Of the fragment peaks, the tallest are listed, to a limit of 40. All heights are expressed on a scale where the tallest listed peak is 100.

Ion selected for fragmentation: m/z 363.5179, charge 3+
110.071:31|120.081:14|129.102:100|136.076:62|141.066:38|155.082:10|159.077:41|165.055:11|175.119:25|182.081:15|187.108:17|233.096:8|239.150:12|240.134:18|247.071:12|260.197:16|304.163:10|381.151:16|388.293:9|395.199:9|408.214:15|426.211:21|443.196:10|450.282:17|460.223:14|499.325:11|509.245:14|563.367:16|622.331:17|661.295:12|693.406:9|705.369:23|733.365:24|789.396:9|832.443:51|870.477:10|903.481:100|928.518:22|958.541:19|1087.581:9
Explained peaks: y1 (182.081) | y5 (661.295) | y6 (789.396) | y6²⁺ (395.199) | a2 (159.077) | immonium H (110.071) | immonium Y (136.076)
Possible sequences:
#1 GELKDQHVY [very likely]
PTMs: none
Calculated monoisotopic mass: 1087.5298 Da
Matched intensity: 20%
Bond coverage: 3 of 8
Precursor neutral mass: 1087.532 Da

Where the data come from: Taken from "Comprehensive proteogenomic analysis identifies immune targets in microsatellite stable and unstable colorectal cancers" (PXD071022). The sample was sourced from Homo sapiens. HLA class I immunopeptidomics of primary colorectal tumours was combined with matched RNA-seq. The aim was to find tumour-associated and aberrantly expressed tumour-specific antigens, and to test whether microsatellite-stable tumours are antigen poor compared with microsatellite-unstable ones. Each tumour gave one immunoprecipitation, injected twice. The sample: material: primary tumor tissue (colon); clinical group: colorectal adenocarcinoma; extract: HLA class I peptides (W6/32 immunoprecipitation). No digest: the peptides were measured without adding a protease. The instrument in this experiment was Orbitrap Ascend.